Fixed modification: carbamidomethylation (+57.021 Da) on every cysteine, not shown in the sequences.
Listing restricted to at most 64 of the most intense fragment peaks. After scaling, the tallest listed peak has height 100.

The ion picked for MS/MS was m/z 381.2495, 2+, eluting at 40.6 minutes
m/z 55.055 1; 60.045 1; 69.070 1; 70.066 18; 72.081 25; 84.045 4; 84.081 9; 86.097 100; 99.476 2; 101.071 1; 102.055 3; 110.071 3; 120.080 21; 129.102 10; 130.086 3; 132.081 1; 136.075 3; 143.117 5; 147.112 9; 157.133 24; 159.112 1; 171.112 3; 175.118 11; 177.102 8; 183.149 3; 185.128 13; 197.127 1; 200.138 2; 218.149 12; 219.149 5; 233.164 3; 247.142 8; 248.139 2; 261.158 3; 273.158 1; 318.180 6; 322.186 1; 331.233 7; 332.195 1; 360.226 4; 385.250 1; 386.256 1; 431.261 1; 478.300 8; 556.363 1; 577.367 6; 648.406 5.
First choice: LAVFLAK
Estimated probability: 99%
Modifications: none
Calculated monoisotopic mass: 760.4847 Da
Error: -0.3 ppm
Backbone bonds with an ion: 6 of 6
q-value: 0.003
Protein's organism: Phaeodactylum tricornutum
Interpreted peaks: imm V (72.081), imm K-17 (84.081), imm L/I (86.097), imm F (120.080), y_1-18 (129.102), y_1-17 (130.086), internal AV-28 (143.117), y_1 (147.112), a_2 (157.133), internal AV (171.112), b_2 (185.128), y_2-18 (200.138), y_2 (218.149), internal VF-28 (219.149), internal FL-28 (233.164), internal VF (247.142), internal FL (261.158), internal AVF (318.180), y_3 (331.233), internal FLA (332.195), internal VFL (360.226), b_4 (431.261), y_4 (478.300), y_5 (577.367), y_6 (648.406)

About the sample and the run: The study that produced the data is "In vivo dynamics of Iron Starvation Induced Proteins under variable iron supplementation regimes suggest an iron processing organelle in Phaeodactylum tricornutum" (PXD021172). The sample originates from Phaeodactylum tricornutum. Digestion enzyme: trypsin. MS instrument: Q Exactive Plus.